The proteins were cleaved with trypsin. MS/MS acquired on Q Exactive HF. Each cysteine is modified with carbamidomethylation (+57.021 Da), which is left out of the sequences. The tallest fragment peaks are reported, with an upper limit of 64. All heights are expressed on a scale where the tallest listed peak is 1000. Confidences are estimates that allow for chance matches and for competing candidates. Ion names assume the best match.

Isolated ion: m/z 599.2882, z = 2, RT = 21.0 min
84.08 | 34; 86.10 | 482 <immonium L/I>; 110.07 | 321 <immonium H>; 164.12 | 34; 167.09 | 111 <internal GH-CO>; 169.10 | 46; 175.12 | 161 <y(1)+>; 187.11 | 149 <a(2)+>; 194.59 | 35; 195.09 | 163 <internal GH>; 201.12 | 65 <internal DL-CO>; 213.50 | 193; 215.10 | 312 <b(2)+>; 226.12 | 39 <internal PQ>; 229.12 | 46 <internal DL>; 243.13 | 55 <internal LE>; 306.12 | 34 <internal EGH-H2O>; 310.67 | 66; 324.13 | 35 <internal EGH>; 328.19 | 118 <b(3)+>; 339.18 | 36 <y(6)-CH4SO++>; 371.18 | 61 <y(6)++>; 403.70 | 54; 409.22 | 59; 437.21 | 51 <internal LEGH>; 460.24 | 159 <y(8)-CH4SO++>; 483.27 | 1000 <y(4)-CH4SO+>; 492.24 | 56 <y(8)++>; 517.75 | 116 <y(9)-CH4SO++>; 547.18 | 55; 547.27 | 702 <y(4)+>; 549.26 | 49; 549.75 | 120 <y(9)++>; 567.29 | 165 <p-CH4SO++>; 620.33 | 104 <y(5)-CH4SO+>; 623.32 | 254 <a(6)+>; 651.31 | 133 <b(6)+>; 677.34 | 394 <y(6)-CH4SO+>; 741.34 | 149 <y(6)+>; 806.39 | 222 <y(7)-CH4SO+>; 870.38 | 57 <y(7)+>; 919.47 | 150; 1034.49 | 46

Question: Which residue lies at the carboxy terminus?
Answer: Arginine (R)

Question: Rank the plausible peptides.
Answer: VDLEGHPQM(ox)R
Probability: 0.99